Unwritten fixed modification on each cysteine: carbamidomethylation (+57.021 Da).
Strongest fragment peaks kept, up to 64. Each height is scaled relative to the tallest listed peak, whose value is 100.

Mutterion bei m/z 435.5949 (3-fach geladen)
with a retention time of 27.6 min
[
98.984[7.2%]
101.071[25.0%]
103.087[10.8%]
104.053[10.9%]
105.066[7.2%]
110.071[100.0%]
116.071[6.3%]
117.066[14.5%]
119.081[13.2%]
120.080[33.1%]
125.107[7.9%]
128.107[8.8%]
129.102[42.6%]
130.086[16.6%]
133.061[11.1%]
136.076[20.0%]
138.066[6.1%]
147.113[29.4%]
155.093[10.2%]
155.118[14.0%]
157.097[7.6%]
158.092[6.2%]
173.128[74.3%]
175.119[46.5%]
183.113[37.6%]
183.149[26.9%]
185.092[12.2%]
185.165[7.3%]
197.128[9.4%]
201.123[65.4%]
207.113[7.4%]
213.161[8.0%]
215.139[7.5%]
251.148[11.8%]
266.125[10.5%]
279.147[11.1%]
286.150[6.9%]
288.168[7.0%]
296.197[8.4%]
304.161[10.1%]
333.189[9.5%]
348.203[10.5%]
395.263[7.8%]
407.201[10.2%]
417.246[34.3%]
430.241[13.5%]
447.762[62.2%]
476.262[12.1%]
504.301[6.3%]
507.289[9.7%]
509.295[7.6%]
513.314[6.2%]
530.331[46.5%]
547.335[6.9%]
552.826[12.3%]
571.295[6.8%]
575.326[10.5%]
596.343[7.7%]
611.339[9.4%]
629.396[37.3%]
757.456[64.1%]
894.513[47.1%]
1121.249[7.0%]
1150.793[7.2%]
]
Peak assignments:
Imm-Q: 101.071
Imm-H: 110.071
int. SP-28: 157.097
y1-17: 158.092
a2: 173.128
y1: 175.119
b2-18: 183.113
int. SP: 185.092
int. VL-28: 185.165
b2: 201.123
int. VL: 213.161
int. IH: 251.148
int. HQ: 266.125
y2-18: 286.150
y2: 304.161
int. PIH: 348.203
y3: 417.246
y7(2+): 447.762
int. PIHQ: 476.262
y8(2+): 504.301
y4: 530.331
y9(2+): 552.826
int. PIHQV: 575.326
y10(2+): 596.343
y5: 629.396
y6: 757.456
y7: 894.513
Interpretation: LSPIHQVLIER [99%]
Chemical formula: C59H101N17O16
Intensity explained: 63%
Backbone bonds with an ion: 10 of 10
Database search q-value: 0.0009
From protein: Carbamoyl phosphate synthase large chain (carB, E6MJV2)

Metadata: The study's record names Anaerostipes caccae and Pseudoramibacter alactolyticus. The sample: material: cells; time: mid-exponential phase. The digestion used trypsin. Measured on Q Exactive (HCD).